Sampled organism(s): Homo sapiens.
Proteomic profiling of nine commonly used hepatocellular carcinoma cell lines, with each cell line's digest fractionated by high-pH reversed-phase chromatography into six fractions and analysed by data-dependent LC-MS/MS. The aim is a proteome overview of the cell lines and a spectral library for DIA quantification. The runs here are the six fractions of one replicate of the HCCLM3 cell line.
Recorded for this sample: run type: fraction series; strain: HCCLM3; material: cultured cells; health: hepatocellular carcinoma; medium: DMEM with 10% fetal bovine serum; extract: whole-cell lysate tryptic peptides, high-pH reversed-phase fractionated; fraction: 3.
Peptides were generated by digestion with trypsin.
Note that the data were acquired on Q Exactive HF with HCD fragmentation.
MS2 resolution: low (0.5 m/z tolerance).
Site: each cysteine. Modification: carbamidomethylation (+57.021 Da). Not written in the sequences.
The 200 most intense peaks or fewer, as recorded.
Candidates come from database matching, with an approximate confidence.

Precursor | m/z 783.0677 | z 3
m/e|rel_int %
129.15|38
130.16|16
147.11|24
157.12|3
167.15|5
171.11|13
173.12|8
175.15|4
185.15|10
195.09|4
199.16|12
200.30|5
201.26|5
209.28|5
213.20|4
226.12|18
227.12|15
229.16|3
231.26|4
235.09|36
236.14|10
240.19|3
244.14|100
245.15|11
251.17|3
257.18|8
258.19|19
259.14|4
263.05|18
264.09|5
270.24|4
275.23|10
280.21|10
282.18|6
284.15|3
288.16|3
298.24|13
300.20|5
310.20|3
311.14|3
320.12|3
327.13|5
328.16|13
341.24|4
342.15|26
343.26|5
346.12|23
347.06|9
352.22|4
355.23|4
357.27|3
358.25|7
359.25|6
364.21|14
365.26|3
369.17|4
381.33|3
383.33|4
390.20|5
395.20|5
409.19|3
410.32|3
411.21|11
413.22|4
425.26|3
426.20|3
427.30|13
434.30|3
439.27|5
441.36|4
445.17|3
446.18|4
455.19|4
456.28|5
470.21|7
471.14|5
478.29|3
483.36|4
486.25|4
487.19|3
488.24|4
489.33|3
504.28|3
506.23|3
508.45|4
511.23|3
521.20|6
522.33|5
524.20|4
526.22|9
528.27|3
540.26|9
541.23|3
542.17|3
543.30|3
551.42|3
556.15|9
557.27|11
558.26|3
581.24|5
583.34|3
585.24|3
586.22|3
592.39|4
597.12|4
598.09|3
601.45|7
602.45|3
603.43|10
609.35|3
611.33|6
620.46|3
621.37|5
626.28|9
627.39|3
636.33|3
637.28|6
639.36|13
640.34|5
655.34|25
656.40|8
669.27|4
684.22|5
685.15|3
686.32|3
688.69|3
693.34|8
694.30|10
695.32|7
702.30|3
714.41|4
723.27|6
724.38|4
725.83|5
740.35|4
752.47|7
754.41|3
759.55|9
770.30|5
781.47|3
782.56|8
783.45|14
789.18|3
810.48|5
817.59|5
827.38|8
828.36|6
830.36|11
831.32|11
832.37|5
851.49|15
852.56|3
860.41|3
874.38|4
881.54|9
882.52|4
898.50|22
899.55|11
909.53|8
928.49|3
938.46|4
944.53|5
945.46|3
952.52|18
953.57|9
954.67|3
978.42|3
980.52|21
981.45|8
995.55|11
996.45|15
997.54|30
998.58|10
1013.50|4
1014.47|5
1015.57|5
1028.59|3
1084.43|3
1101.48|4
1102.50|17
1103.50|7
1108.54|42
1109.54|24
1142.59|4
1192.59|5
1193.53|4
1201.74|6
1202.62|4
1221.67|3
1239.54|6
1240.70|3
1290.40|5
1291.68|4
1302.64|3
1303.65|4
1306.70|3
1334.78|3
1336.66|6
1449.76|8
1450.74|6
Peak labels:
ion	m/z
y1-H2O	129.15
y1	147.11
b2	171.11
y2-H2O	226.12
y2	244.14
b3	258.19
y3-H2O	341.24
y3-NH3	342.15
b4	355.23
y4	488.24
b11++	603.43
b6	626.28
b6 M+1	627.39
y6	714.41
y8-NH3 or a8	881.54
y8	898.50
y8 M+1	899.55
b8	909.53
a9	952.52
b9	980.52
b9 M+1	981.45
y9-NH3	996.45
y9	1013.50
b10	1108.54
b10 M+1	1109.54
y10	1142.59
y11	1239.54
y11 M+1	1240.70
b12	1334.78
b13	1449.76
b13 M+1	1450.74
What it could be: {"LGSPDRPWAKPEDPSLLEDPK": 0.99}
Formula: C105H163N27O34
Monoisotopic mass: 2346.1856 Da
Precursor error: -1.8 ppm
Matched intensity: 32%
Backbone bonds with an ion: 14 of 20
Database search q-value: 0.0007
Specificity: one end was not made by the enzyme